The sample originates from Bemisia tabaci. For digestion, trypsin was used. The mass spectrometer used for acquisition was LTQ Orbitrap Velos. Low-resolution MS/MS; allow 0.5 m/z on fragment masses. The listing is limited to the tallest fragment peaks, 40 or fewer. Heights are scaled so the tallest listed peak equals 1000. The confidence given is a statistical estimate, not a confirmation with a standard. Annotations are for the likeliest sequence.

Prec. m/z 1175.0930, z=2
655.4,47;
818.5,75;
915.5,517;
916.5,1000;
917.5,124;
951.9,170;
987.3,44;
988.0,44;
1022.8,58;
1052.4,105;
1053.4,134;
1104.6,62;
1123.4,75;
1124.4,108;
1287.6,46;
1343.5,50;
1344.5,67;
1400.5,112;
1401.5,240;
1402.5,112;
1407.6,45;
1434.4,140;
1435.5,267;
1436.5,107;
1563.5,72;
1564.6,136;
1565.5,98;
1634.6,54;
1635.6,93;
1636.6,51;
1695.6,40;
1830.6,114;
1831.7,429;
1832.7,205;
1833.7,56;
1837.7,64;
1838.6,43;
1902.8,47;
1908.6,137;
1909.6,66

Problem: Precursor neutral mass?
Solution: 2348.171 Da, calculated as (m/z − 1.00728) × 2.

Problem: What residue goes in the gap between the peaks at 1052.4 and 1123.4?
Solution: The residue mass of alanine (A) is 71.0, which matches the gap of 71.0.

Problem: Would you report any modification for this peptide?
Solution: Negative.

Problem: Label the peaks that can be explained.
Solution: 655.4 y7, 818.5 y8 +Y, 915.5 y9 +P, 1052.4 y10 +H, 1123.4 y11 +A, 1343.5 y13 +GY, 1400.5 y14 +G, 1563.5 y15 +Y, 1634.6 y16 +A, 1830.6 y18 +PV, 951.9 y19++ +A, 1434.4 b15

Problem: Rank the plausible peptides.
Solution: AAYAAAPVAYGGYAHPYAAAPVAR
Match confidence: confident

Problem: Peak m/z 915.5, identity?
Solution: The signal at m/z 915.5 is annotated y9: the last 9 residues (PYAAAPVAR), charge 1+.